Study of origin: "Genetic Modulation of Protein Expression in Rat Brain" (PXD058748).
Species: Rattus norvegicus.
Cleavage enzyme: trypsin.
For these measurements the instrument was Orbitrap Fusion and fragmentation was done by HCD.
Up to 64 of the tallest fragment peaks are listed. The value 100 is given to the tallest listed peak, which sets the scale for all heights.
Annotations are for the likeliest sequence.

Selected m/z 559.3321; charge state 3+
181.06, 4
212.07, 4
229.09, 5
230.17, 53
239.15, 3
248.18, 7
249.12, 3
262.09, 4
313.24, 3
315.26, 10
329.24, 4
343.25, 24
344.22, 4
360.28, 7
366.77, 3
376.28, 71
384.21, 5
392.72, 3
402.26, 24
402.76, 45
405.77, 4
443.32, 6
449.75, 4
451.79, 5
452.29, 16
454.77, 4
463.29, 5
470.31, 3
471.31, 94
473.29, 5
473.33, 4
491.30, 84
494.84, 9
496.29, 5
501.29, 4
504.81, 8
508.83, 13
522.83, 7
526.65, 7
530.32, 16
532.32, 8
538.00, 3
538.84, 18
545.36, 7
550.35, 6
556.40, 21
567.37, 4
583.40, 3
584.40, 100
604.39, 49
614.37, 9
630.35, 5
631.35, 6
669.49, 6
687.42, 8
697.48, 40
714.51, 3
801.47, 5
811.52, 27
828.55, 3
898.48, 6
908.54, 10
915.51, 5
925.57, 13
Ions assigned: 376.28 = y1 +K[TMT6plex], 491.30 = y2 +D, 604.39 = y3 +L, 343.25 = b1 +[TMT6plex]-I, 471.31 = b2 +Q, 584.40 = b3 +L, 697.48 = b4 +I, 811.52 = b5 +N, 925.57 = b6 +N, 473.29 = y2-H2O, 687.42 = y4-CH4SO, 801.47 = y5-CH4SO, 915.51 = y6-CH4SO, 567.37 = b3-NH3, 908.54 = b6-NH3, 315.26 = a1, 443.32 = a2, 556.40 = a3, 669.49 = a4, 538.00 = prec-CH4SO^3, 229.09 = int. NN, 262.09 = int. NM[Oxidation], 230.17 = tag ion
Putative peptide: [TMT6plex]-IQLINNM[Oxidation]LDK[TMT6plex], 0.99
Precursor mass error: +0.0 ppm | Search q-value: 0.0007 | Observed mass: 1674.974 Da | Order not shown by the fragments: none